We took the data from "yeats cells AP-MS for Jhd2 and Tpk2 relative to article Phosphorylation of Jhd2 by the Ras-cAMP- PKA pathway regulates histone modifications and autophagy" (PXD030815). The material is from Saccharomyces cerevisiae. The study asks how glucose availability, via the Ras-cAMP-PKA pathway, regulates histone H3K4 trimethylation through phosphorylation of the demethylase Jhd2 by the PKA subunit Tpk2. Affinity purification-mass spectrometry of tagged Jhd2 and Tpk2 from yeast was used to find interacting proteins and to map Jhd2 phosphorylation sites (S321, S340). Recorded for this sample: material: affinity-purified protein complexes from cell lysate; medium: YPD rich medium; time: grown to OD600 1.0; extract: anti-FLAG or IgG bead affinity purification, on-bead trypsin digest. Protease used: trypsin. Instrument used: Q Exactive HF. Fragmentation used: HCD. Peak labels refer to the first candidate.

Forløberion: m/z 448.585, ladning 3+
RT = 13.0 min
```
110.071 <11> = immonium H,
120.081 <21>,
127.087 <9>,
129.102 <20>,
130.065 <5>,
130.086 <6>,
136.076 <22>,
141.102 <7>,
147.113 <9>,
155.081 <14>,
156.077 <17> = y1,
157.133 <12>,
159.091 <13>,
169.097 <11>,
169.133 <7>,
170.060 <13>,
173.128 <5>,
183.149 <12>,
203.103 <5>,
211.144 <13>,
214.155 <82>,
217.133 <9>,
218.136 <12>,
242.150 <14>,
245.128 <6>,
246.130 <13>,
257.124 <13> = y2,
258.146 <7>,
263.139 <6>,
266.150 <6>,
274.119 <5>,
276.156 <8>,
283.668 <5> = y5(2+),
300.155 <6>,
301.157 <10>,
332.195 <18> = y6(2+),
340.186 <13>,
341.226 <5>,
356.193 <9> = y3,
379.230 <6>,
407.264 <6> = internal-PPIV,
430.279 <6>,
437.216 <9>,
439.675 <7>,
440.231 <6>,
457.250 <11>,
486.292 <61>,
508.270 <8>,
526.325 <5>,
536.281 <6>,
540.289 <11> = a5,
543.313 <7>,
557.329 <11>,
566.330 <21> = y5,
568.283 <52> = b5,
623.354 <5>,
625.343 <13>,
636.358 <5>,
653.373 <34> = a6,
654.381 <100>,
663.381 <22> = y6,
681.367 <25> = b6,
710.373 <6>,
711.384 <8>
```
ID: RPEGQLPPIVTH
Reliability: 99%
Mods: none
Theoretical neutral mass: 1342.7357 Da
Share of listed intensity explained: 26%
Cleavages seen: 6 of 11
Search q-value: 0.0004
Protein match: Glycogen [starch] synthase isoform 2 (GSY2, P27472)
Location: 434-445
Protein's organism: Saccharomyces cerevisiae
Measured neutral mass: 1342.733 Da
Cleavage: one end was not made by the enzyme
Stretches of unproven order: R1-Q5, P8-I9